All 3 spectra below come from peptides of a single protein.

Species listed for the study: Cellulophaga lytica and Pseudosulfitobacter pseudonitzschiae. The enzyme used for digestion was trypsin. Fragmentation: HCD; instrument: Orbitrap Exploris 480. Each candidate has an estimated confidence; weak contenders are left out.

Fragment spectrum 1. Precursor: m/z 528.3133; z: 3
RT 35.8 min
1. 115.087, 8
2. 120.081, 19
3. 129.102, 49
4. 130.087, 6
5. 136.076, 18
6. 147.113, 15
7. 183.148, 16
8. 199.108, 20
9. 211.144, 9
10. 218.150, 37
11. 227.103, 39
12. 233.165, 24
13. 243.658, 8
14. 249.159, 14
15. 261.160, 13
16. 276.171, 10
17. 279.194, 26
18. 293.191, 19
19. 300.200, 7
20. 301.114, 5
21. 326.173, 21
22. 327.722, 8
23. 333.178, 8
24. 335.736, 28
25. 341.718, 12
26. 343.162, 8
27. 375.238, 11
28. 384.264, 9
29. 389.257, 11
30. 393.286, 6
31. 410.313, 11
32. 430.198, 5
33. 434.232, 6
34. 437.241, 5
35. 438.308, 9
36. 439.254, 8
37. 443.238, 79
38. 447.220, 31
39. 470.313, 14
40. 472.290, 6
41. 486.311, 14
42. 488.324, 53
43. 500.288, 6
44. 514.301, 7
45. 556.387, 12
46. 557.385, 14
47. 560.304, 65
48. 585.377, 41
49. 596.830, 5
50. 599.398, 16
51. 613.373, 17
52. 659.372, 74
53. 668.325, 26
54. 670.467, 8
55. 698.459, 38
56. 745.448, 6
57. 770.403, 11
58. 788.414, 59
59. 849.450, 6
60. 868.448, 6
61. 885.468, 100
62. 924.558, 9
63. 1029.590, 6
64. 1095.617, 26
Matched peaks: Imm-F 120.08 | y1-18 129.10 | y1-17 130.09 | y1 147.11 | internal PL-28 183.15 | internal PE-28 199.11 | internal PL 211.14 | y2 218.15 | internal PE 227.10 | a2 233.17 | b2 261.16 | internal FK 276.17 | b5^2 293.19 | internal NDA 301.11 | internal PEV 326.17 | y3 333.18 | internal LND 343.16 | internal FKV 375.24 | b3 389.26 | y4-17 430.20 | y8-18^2 434.23 | internal PLPE 437.24 | internal KVPL 438.31 | internal LPEV 439.25 | y8^2 443.24 | y4 447.22 | b4-18 470.31 | internal FKVP 472.29 | b4 488.32 | a5 557.39 | y5 560.30 | b5 585.38 | y6 659.37 | internal PEVLND 668.33 | a6 670.47 | b6 698.46 | y7-18 770.40 | y7 788.41 | y8-17 868.45 | y8 885.47 | b8 924.56
Leading candidate: LFKVPLPEVLNDAK
P(correct): 99%
Alternatives: none close

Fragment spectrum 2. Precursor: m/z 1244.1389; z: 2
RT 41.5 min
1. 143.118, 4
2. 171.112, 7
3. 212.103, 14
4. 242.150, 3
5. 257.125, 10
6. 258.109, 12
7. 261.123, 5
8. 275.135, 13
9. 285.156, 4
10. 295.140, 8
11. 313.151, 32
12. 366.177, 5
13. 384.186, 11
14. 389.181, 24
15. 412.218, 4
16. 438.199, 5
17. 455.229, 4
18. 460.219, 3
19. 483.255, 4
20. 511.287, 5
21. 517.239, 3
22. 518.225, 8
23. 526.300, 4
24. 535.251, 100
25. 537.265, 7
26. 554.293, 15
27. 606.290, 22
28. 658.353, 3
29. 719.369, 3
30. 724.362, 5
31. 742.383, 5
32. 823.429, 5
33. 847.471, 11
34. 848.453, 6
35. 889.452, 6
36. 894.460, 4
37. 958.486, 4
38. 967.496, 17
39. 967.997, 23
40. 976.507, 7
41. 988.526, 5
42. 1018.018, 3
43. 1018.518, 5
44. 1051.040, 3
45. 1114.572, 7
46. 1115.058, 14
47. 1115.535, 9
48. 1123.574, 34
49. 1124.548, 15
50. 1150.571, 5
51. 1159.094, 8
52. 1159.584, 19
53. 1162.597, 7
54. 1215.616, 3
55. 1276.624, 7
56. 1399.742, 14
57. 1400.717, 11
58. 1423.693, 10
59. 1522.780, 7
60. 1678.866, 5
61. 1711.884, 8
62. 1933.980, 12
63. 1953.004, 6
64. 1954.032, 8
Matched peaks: a2 143.12 | b2 171.11 | internal PN 212.10 | b3 242.15 | y2-18 257.13 | y2-17 258.11 | internal PY 261.12 | y2 275.14 | internal PNT-18 295.14 | internal PNT 313.15 | internal APNT 384.19 | internal PYQ 389.18 | internal PGTGV 412.22 | y3 438.20 | internal APYQ 460.22 | internal PGTGVV 511.29 | y4-18 517.24 | y4-17 518.23 | a6 526.30 | y4 535.25 | b6-17 537.27 | b6 554.29 | y5 606.29 | y6 719.37 | y7 847.47 | y8-18 958.49 | y17^2 967.50 | b19-18^2 968.00 | y8 976.51 | y18^2 1018.02 | y18^2 M+1 1018.52 | y20-18^2 1114.57 | y20-17^2 1115.06 | y20^2 1123.57 | y21-17^2 1150.57 | y21^2 1159.09 | y9 1162.60 | y10 1276.62 | y11 1423.69 | y12 1522.78 | y14 1678.87 | y17 1933.98 | b19 1953.00
Leading candidate: AVAPNTPGTGVVFNWEKLAPYQQ
P(correct): 99%
Alternatives: none close

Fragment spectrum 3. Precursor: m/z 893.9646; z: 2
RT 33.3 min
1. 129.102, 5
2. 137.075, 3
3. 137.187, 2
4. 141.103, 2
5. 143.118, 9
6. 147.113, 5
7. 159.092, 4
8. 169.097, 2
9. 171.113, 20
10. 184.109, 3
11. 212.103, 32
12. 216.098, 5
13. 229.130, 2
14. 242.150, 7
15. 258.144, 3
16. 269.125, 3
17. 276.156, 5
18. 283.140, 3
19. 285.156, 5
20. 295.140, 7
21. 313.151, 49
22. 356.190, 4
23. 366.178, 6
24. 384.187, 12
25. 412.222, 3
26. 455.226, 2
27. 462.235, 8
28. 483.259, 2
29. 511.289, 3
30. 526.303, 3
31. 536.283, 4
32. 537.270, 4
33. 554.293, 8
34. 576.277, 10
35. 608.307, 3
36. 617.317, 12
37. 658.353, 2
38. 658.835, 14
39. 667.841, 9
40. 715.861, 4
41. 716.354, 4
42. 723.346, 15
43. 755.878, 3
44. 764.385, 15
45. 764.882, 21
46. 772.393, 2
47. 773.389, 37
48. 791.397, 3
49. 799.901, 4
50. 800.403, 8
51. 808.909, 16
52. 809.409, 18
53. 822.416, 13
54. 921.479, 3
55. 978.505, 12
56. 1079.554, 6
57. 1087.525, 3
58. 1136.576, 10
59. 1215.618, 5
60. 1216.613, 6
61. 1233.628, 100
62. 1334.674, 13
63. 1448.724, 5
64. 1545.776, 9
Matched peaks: y1-18 129.10 | internal AP-28 141.10 | a2 143.12 | y1 147.11 | Imm-W 159.09 | internal AP 169.10 | b2 171.11 | internal PN-28 184.11 | internal PN 212.10 | internal NT 216.10 | b3 242.15 | y2-18 258.14 | y2 276.16 | internal APN 283.14 | internal PNT-18 295.14 | internal PNT 313.15 | internal APNT 384.19 | internal PGTGV 412.22 | y3 462.24 | internal PGTGVV 511.29 | b6-18 536.28 | b6-17 537.27 | b6 554.29 | y4 576.28 | y11-18^2 608.31 | y11^2 617.32 | y12-18^2 658.84 | y12^2 667.84 | y13-18^2 715.86 | y13-17^2 716.35 | y5 723.35 | y14-18^2 764.39 | y14-17^2 764.88 | y14^2 773.39 | y15-18^2 799.90 | y15^2 808.91 | b9 809.41 | y6 822.42 | y7 921.48 | y8 978.51 | y9 1079.55 | y10 1136.58 | y11-18 1215.62 | y11-18 M+1 1216.61 | y11 1233.63 | y12 1334.67 | y13 1448.72 | y14 1545.78
Leading candidate: AVAPNTPGTGVVFNWEK
P(correct): 99%
Alternatives: none close

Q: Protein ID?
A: Mandelate racemase (Celly_0412, F0RIC1, Cellulophaga lytica).

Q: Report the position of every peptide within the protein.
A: LFKVPLPEVLNDAK (12-25), AVAPNTPGTGVVFNWEK (341-357), AVAPNTPGTGVVFNWEKLAPYQQ (341-363).

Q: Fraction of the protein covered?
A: covered=37; length=363 residues; coverage=10%